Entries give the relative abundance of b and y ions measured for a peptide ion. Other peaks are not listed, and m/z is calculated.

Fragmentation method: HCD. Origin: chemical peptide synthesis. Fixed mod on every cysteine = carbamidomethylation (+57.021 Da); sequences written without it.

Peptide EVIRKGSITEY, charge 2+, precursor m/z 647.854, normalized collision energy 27
182.08 33 y1
229.12 19 b2
311.12 13 y2
342.20 3 b3
385.73 2 b7^2
412.17 26 y3
442.27 2 b8^2
477.26 2 y8^2
492.80 21 b9^2
498.30 15 b4
533.80 14 y9^2
557.32 100 b10^2
583.33 11 y10^2
626.40 15 b5
683.42 11 b6
770.45 13 b7
797.40 7 y7
883.54 57 b8
953.51 9 y8
1066.59 19 y9
1113.63 18 b10

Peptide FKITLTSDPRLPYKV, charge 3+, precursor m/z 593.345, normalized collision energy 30
118.09 4 y1
246.18 9 y2
276.17 22 b2
389.25 12 b3
436.77 100 y7^2
490.30 3 b4
506.30 3 y4
588.32 5 y10^2
603.39 5 b5
636.87 2 b11^2
644.87 6 y11^2
695.39 14 y12^2
704.43 2 b6
751.93 20 y13^2
766.93 5 b13^2
815.98 1 y14^2
872.54 17 y7
906.49 25 b8
1074.59 2 y9
1175.64 4 y10
1288.73 2 y11

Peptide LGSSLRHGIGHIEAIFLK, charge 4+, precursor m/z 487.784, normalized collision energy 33
147.11 52 y1
171.11 21 b2
204.14 4 y3^2
258.14 7 b3
260.20 25 y2
296.20 3 y5^2
404.72 4 b8^2
407.27 12 y3
453.25 3 b13^3
476.93 4 b14^3
485.79 8 y8^2
514.30 11 y9^2
520.35 3 y4
535.32 5 y14^3
558.31 21 b11^2
564.33 7 y15^3
591.39 9 y5
593.34 26 y16^3
599.35 4 y11^2
612.35 100 y17^3
614.85 3 b12^2
679.37 11 b13^2
714.89 57 b14^2
720.43 27 y6
745.93 4 y13^2
751.42 4 b7
771.43 10 b15^2
808.44 11 b8
833.51 19 y7
844.97 6 b16^2
978.55 5 b10
1027.59 4 y9

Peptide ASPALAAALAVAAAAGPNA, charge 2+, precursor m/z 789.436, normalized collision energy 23
327.17 12 b4
429.21 90 y5
440.25 31 b5
500.25 62 y6
511.29 36 b6
571.28 49 y7
582.32 44 b7
642.32 100 y8
653.36 63 b8
741.39 56 y9
766.45 99 b9
812.43 63 y10
837.48 99 b10
925.51 30 y11
936.55 87 b11
996.55 16 y12
1007.59 45 b12
1067.58 12 y13
1078.63 35 b13
1138.62 15 y14
1149.66 35 b14

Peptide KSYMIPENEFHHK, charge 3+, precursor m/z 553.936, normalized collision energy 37
147.11 48 y1
216.13 12 b2
284.17 79 y2
379.20 25 b3
421.23 58 y3
482.23 4 b8^2
510.24 92 b4
519.24 48 y8^2
568.30 44 y4
623.32 100 b5
697.34 17 y5
811.38 58 y6
849.42 6 b7
940.43 29 y7
1037.48 90 y8
1150.56 4 y9

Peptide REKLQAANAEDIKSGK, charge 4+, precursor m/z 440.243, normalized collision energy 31
147.11 40 y1
204.13 16 y2
210.13 5 y4^2
264.17 7 b4^2
266.68 100 y5^2
286.15 13 b2
291.17 89 y3
324.19 13 y6^2
328.20 4 b5^2
363.72 15 b6^2
388.71 5 y7^2
399.24 24 b7^2
414.25 25 b3
419.26 80 y4
424.23 9 y8^2
456.26 38 b8^2
481.25 11 y9^2
491.78 42 b9^2
516.77 9 y10^2
532.35 22 y5
537.95 4 b15^3
552.29 11 y11^2
556.30 16 b10^2
613.81 78 b11^2
616.32 4 y12^2
647.37 42 y6
655.39 9 b5
670.35 4 b12^2
726.43 5 b6
776.41 11 y7
797.46 9 b7
847.45 7 y8
911.51 2 b8
961.49 4 y9

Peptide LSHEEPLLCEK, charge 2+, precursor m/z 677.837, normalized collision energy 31
147.11 9 y1
201.12 3 b2
276.16 8 y2
338.18 18 b3
436.19 27 y3
467.22 15 b4
549.27 12 y4
577.78 100 y9^2
596.27 21 b5
621.30 32 y10^2
662.35 3 y5
693.32 4 b6
759.41 51 y6
806.40 11 b7
888.45 27 y7
919.49 9 b8
1017.49 42 y8
1079.52 2 b9
1154.55 6 y9
1208.56 2 b10

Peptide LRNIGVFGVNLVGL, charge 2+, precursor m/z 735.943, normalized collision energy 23
189.12 5 y2
270.19 1 b2
288.19 14 y3
401.28 3 y4
478.79 2 b9^2
497.32 5 b4
515.32 7 y5
535.81 28 b10^2
554.34 3 b5
592.35 100 b11^2
641.89 65 b12^2
653.41 18 b6
670.40 19 b13^2
671.41 4 y7
679.40 6 y13^2
800.48 10 b7
818.48 8 y8
857.50 2 b8
956.57 15 b9
974.57 1 y10
1070.61 8 b10
1183.69 19 b11
1282.76 3 b12

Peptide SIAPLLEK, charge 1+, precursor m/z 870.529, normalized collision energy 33
147.11 6 y1
201.12 10 b2
272.16 10 b3
276.16 12 y2
369.21 13 b4
389.24 29 y3
482.30 13 b5
502.32 6 y4
595.38 8 b6
599.38 100 y5
670.41 29 y6
724.42 2 b7
783.50 2 y7

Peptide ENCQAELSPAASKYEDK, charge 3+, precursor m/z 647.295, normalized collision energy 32
147.11 8 y1
244.09 11 b2
262.14 17 y2
385.19 2 y6^2
391.18 3 y3
404.12 8 b3
420.71 4 y7^2
456.23 4 y8^2
504.75 100 y9^2
532.18 2 b4
548.27 62 y10^2
554.25 12 y4
603.22 4 b5
604.81 26 y11^2
669.33 26 y12^2
682.34 7 y5
704.85 48 y13^2
732.26 7 b6
768.88 10 y14^2
769.37 24 y6
839.87 2 b15^2
840.41 26 y7
845.35 2 b7
848.90 12 y15^2
911.45 19 y8
932.38 1 b8
1008.50 71 y9
1095.53 24 y10
1208.62 7 y11
1337.66 2 y12